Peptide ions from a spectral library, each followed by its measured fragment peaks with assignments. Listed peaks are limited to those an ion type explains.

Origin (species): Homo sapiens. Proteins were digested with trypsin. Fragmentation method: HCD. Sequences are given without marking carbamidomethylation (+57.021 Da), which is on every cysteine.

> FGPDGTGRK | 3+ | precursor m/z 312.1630
633.332 | 194 = y6,
616.311 | 23 = y6-NH3,
615.319 | 36 = y6-H2O,
518.305 | 177 = y5,
501.277 | 18 = y5-NH3,
500.293 | 17 = y5-H2O,
461.283 | 29 = y4,
394.207 | 72 = y8++,
385.200 | 24 = y8-H2O++,
372.202 | 15 = internal GTGR,
365.696 | 98 = y7++,
360.235 | 44 = y3,
356.691 | 44 = y7-H2O++,
317.170 | 22 = y6++,
270.108 | 55 = internal GPD,
259.656 | 30 = y5++,
244.132 | 15 = y7+++,
205.097 | 24 = b2,
177.102 | 57 = a2,
147.113 | 161 = y1,
130.086 | 139 = y1-NH3,
129.102 | 217 = y1-H2O,
120.081 | 1000 = F immonium,
112.087 | 32 = R-NH3 immonium
Probability correct: 99%